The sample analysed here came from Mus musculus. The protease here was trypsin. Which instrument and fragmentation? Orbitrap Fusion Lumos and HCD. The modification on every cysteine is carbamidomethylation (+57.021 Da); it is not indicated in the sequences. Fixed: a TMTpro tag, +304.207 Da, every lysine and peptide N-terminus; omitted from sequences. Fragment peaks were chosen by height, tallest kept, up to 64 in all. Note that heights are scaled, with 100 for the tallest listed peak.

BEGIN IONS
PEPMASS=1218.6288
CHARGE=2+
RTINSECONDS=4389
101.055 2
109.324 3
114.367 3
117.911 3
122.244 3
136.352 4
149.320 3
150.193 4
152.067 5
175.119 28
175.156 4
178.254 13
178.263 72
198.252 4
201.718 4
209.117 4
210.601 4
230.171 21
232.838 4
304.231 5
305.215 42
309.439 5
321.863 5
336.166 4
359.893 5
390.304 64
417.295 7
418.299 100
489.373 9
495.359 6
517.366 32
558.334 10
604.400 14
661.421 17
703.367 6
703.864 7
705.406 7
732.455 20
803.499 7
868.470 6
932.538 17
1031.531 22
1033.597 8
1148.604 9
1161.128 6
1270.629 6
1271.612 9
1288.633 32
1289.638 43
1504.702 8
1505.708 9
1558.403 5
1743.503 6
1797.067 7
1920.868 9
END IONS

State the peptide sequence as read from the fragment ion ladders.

The uncharged mass of the precursor at m/z 1218.6288 (2+) is 2435.243 Da.

Start at 19.018 (water plus a proton) and follow the y series from the C-terminus:
y1 175.119: +156.101 = R
y? 558.334: +383.215 = a gap of unknown composition
y? 705.406: +147.072 = F
y? 868.470: +163.064 = Y
y? 1031.531: +163.061 = Y
y? 1288.633: +257.102 = a gap (could be A + W, or C(+57.02) + P, or E + Q, in either order)
y? 1504.702: +216.069 = a gap (could be D + T, or E + S, in either order)
Last y ion to whole peptide (MH+): 931.55 = a gap of unknown composition

The b ions, taken from the N-terminus, build up from a proton (1.007):
b1 418.299: +417.292 = L/I with the terminal +304.21
b2 517.366: +99.067 = V
b3 604.400: +87.034 = S
b4 661.421: +57.021 = G
b5 732.455: +71.034 = A
b6 803.499: +71.044 = A
b7 932.538: +129.039 = E
b8 1033.597: +101.059 = T

The complement of y 1288.633 lies 115.03 from b 1033.597: D

The steps fix LVSGAAETD<gap 257.102>YYF<gap 383.215>R, where a mass stands for residues that they leave open. Mass does not tell L from I, so L stands for either.

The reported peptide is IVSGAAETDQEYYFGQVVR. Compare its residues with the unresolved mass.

QE accounts for the 257.102 gap (calc. 257.101).
GQVV accounts for the 383.215 gap (calc. 383.217).
Peptide mass: 2435.229 Da (calculated).

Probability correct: 99%
Annotation: 175.119 is y1+, 305.215 is cleaved tag, 390.304 is a1+, 418.299 is b1+, 489.373 is a2+, 517.366 is b2+, 558.334 is y5+, 604.400 is b3+, 661.421 is b4+, 705.406 is y6+, 732.455 is b5+, 803.499 is b6+, 868.470 is y7+, 932.538 is b7+, 1031.531 is y8+, 1033.597 is b8+, 1148.604 is b9+, 1270.629 is y10-H2O+, 1271.612 is y10-NH3+, 1288.633 is y10+, 1289.638 is y10+ isotope, 1504.702 is y12+, 1505.708 is y12+ isotope